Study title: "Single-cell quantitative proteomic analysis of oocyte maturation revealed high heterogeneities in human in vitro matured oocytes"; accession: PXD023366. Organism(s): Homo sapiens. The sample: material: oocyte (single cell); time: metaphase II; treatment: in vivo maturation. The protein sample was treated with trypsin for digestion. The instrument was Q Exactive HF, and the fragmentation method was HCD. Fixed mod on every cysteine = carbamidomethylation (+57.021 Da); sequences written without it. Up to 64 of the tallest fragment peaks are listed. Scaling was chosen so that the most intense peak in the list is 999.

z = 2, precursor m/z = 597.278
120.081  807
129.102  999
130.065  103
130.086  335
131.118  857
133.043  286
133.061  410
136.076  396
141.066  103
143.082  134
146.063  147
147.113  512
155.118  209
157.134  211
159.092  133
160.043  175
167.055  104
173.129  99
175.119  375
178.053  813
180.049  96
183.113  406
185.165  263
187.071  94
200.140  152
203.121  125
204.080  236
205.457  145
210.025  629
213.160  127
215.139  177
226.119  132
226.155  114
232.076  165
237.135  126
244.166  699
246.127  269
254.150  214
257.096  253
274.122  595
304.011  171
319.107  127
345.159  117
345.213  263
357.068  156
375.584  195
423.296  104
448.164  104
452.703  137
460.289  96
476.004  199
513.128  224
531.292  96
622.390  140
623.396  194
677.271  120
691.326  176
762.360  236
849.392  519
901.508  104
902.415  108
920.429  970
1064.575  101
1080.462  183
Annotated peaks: y1+ +K (147.11) | y2+ +P (244.17) | y3+ +T (345.21) | y4+ +W (531.29) | y5+ +C (691.33) | y6+ +A (762.36) | y7+ +S (849.39) | y8+ +A (920.43) | y9+ +C (1080.46) | b2+ +LC (274.12) | b3+ +A (345.16) | y1-H2O+ (129.10) | y1-NH3+ (130.09) | y2-H2O+ (226.16) | y8-H2O+ (902.42) | a2+ (246.13) | int. CAS (319.11) | int. CWT (448.16) | imm C(cam) (133.04) | imm W (159.09)
Ranking:
1. LCASACWTPK, secure
Calculated monoisotopic mass: 1192.5369 Da
Matched intensity: 40%
Backbone bonds with an ion: 9 of 9
Source protein: F-box/WD repeat-containing protein 12 (FBXW12, Q6X9E4)
Location: 283-292
Observed mass: 1192.541 Da
Stretches of unproven order: none